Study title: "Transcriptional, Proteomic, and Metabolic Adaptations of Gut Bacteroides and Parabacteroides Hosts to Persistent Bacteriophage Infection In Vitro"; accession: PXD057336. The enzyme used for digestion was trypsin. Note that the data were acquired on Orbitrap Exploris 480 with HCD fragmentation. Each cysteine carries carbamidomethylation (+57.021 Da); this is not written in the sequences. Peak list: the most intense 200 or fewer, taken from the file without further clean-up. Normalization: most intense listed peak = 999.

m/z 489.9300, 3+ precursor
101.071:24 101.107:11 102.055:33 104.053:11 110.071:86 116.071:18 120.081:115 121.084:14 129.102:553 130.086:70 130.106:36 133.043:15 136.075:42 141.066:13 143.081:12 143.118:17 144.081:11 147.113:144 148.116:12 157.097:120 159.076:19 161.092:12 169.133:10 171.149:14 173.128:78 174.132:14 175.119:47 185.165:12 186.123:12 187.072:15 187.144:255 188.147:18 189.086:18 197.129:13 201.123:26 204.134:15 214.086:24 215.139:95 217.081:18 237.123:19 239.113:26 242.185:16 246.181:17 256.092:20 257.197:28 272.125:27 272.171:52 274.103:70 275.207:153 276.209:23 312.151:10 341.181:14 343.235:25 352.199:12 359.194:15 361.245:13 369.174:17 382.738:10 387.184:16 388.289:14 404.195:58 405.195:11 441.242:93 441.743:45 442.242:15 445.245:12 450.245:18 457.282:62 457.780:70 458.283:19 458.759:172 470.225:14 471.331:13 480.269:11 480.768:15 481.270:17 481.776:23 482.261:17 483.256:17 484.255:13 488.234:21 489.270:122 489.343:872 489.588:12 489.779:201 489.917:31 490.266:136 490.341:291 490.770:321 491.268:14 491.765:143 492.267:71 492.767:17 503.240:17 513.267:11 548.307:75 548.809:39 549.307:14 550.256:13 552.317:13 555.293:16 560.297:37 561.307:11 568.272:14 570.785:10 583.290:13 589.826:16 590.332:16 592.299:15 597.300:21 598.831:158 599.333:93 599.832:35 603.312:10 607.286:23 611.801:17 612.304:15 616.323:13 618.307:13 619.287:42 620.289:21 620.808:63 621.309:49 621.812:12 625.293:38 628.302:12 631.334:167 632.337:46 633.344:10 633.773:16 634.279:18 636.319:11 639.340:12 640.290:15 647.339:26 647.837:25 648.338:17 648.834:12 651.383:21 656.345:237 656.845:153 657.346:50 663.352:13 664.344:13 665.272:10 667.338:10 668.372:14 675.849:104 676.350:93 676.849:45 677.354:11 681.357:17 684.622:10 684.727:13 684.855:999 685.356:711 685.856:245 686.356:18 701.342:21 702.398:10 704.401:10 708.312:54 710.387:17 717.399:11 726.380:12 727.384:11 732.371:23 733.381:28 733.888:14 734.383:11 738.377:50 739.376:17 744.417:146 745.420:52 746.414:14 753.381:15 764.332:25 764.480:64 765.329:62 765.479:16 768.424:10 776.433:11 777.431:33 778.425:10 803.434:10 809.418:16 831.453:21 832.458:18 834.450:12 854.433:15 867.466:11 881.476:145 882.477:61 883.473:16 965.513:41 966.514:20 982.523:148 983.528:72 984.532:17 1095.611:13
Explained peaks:
147.113 → y1 +K
404.195 → y3 +PC
560.297 → y4 +R
631.334 → y5 +A
744.417 → y6 +I
881.476 → y7 +H
441.242 → y7++
982.523 → y8 +T
491.765 → y8++
1095.611 → y9 +I
548.307 → y9++
598.831 → y10++ +T
656.345 → y11++ +D
684.855 → y12++ +G
157.097 → b2 +VG
272.125 → b3 +D
130.086 → y1-NH3
483.256 → y8-NH3++
589.826 → y10-H2O++
647.339 → y11-H2O++
675.849 → y12-H2O++
129.102 → a2
187.144 → internal TI-CO
189.086 → internal DT-CO
197.129 → internal TI-H2O
215.139 → internal TI
217.081 → internal DT
239.113 → internal TH
256.092 → internal GDT-H2O
274.103 → internal GDT
352.199 → internal ITH
387.184 → internal GDTI
101.107 → imm K
110.071 → imm H
133.043 → imm C(cam)
130.106 → a2 13C
148.116 → y1 13C
188.147 → internal TI-CO 13C
405.195 → y3 13C
441.743 → y7++ 13C
442.242 → y7++ 13C2
492.267 → y8++ 13C
492.767 → y8++ 13C2
548.809 → y9++ 13C
549.307 → y9++ 13C2
590.332 → y10-H2O++ 13C
599.333 → y10++ 13C
599.832 → y10++ 13C2
632.337 → y5 13C
633.344 → y5 13C2
647.837 → y11-H2O++ 13C
648.338 → y11-H2O++ 13C2
648.834 → y11-H2O++ 13C3
656.845 → y11++ 13C
657.346 → y11++ 13C2
676.350 → y12-H2O++ 13C
676.849 → y12-H2O++ 13C2
677.354 → y12-H2O++ 13C3
685.356 → y12++ 13C
685.856 → y12++ 13C2
686.356 → y12++ 13C3
745.420 → y6 13C
882.477 → y7 13C
883.473 → y7 13C2
983.528 → y8 13C
984.532 → y8 13C2
What it could be:
1. VGDTITHIARPCK [0.99]
PTMs: only the fixed ones
Molecular formula: C62H106N20O19S
Mass error: +1.2 ppm
Backbone bonds with an ion: 11 of 12
Protein: Elongation factor 4 (lepA, A0AAQ0LQW8)
Protein positions: 268-280
Protein's organism: Bacteroides intestinalis
Precursor neutral mass: 1466.768 Da